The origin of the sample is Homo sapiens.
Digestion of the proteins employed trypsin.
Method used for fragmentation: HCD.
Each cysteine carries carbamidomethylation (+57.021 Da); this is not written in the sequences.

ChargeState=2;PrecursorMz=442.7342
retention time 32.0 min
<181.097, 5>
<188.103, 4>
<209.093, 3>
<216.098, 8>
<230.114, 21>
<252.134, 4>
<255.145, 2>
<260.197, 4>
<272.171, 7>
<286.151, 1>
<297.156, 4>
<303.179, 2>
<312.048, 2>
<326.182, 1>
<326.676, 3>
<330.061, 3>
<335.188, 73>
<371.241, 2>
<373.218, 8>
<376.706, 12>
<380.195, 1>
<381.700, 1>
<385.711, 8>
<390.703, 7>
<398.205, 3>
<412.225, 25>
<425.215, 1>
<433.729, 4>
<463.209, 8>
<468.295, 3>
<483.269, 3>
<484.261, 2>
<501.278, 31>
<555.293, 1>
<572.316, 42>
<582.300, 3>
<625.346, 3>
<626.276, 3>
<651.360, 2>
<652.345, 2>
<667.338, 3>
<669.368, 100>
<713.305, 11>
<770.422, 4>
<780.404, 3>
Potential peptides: {"[Carbamyl]-ATPAQTPR": "99%"}
Mods: carbamylation on the N-terminus
Molecular formula: C36H61N13O13
Cleavages seen: 6 of 7
Precursor neutral mass: 883.454 Da
Interpreted peaks: 272.171: y2 | 373.218: y3 | 501.278: y4 | 572.316: y5 | 669.368: y6 | 335.188: y6²⁺ | 770.422: y7 | 385.711: y7²⁺ | 216.098: b2 | 255.145: y2-NH3 | 483.269: y4-H2O | 555.293: y5-NH3 | 651.360: y6-H2O | 652.345: y6-NH3 | 326.182: y6-H2O²⁺ | 326.676: y6-NH3²⁺ | 376.706: y7-H2O²⁺ | 188.103: a2 | 433.729: p-H2O²⁺ | 230.114: internal QT | 297.156: internal PAQ | 398.205: internal TPAQ